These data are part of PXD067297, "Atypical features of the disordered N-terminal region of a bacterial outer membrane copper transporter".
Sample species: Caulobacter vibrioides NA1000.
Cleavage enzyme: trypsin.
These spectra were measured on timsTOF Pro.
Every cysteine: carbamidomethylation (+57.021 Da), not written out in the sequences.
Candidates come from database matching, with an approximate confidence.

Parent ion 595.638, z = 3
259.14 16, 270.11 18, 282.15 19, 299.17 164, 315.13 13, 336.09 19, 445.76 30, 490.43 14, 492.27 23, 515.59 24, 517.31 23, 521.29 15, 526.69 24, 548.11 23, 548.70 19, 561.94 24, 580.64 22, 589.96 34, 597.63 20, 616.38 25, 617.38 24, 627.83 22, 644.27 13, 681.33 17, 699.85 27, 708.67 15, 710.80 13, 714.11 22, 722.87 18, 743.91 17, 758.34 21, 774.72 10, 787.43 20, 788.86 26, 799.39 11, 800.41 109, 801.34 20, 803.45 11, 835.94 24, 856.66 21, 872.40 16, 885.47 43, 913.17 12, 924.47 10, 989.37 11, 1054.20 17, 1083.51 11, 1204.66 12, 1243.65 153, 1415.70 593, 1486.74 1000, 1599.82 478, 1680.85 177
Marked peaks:
| m/z | ion |
|---|---|
| 517.31 | y4 |
| 616.38 | y5 +V |
| 885.47 | y8 +PGD |
| 521.29 | y9^2+ +R |
| 1243.65 | y11 +AM |
| 1415.70 | y13 +GD |
| 1486.74 | y14 +A |
| 1599.82 | y15 +I |
| 800.41 | y15^2+ |
| 835.94 | y16^2+ +A |
| 299.17 | b3 +NAI |
| 259.14 | y2-NH3 |
| 699.85 | y13-NH3^2+ |
| 589.96 | p-NH3^3+ |
| 270.11 | int. PGD |
| 315.13 | int. AGDA |
ID: NAIAGDAMRPGDVLQTR
Conf.: confident
Modifications: none; Molecular formula: C73H125N25O25S; Intensity explained: 77%; Bond coverage: 9 of 16; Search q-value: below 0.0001; Organism: Caulobacter vibrioides; Observed mass: 1783.892 Da